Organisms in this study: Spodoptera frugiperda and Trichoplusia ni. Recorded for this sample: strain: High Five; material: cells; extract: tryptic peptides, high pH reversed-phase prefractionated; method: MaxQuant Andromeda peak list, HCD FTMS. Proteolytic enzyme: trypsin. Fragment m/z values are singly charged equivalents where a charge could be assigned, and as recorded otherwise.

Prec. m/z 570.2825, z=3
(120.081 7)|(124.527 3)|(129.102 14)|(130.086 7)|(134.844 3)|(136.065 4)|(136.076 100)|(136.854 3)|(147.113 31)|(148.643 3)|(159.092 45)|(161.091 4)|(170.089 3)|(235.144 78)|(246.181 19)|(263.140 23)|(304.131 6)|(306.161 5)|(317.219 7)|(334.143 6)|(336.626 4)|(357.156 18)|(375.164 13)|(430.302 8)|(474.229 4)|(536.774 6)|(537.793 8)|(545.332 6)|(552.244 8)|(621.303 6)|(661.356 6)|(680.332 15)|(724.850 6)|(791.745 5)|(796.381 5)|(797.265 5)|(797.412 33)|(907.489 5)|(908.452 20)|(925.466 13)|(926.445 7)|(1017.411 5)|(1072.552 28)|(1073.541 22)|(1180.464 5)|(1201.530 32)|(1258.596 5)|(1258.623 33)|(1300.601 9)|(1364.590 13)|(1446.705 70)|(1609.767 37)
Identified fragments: 147.113 [y1]; 246.181 [y2]; 317.219 [y3]; 430.302 [y4]; 545.332 [y5]; 797.412 [y7]; 925.466 [y8]; 1072.552 [y9]; 536.774 [y9²⁺]; 1258.623 [y10]; 680.332 [y11²⁺]; 1446.705 [y12]; 1609.767 [y13]; 263.140 [b2]; 129.102 [y1-H2O]; 130.086 [y1-NH3]; 908.452 [y8-NH3]; 621.303 [y10-NH3²⁺]; 796.381 [y13-H2O²⁺]; 235.144 [a2]; 357.156 [int(STW-H2O)]; 375.164 [int(STW)]; 120.081 [imm. F]; 136.076 [imm. Y]; 159.092 [imm. W]
Interpretation: VYSTWFQHDDLAVK (0.99)
PTMs: none
Formula: C80H113N19O23
Theoretical neutral mass: 1707.8257 Da
Share of listed intensity explained: 77%
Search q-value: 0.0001
From protein: Beta-1,3-glucosyltransferase isoform X2 (LOC113508822, A0A7E5X3H9)
Protein positions: 455-468
Organism: Trichoplusia ni
Neutral mass: 1707.826 Da
Order not shown by the fragments: H8-D9